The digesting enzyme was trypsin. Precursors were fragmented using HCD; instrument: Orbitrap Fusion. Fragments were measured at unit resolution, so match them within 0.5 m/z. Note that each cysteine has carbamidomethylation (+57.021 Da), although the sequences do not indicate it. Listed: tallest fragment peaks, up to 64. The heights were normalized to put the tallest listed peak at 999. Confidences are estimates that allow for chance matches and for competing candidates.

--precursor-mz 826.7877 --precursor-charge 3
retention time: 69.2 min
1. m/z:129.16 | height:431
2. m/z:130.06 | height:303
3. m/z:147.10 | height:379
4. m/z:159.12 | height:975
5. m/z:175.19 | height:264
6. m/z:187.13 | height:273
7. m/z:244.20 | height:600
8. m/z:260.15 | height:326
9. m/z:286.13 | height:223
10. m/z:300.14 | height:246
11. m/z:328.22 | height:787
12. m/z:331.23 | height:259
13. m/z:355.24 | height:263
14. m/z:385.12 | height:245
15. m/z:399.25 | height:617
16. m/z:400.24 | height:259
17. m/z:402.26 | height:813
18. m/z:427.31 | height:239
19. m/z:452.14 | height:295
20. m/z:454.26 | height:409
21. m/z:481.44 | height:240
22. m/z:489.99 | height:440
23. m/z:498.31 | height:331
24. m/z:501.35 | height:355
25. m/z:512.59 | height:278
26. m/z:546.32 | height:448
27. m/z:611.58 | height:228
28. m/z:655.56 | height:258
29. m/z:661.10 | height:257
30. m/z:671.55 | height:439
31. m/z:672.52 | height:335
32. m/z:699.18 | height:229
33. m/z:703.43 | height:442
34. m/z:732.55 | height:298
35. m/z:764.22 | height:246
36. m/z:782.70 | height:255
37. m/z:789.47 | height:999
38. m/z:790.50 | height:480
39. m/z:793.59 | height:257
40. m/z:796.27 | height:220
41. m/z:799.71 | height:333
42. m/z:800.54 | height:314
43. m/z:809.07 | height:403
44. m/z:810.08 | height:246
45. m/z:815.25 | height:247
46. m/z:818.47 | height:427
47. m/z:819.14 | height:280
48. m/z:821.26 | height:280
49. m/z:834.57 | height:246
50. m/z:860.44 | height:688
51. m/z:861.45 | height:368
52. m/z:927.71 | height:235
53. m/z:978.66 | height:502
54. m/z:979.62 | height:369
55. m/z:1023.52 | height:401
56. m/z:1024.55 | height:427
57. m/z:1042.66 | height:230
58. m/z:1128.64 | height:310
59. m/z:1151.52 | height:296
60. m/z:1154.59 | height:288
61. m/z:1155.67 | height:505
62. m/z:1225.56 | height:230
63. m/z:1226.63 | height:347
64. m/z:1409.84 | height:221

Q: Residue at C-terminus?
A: Lysine, symbol K.

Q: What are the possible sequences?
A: KPGAILVNNAWGESNQQGLVAALK
Posterior probability: 99%

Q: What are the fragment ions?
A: y1 147.10; immonium W 159.12; y2 260.15; y3 331.23; y4 402.26; b9++ 454.26; b10++ 489.99; y5 501.35; b12++ 611.58; y7 671.55; b8 793.59; y8 799.71; y16-H2O++ 834.57; y9 927.71; b10 978.66; b10 13C 979.62; y10-H2O 1023.52; y11 1128.64

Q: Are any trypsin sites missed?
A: Count: 0.

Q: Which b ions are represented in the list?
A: b8, b9, b10 and b12.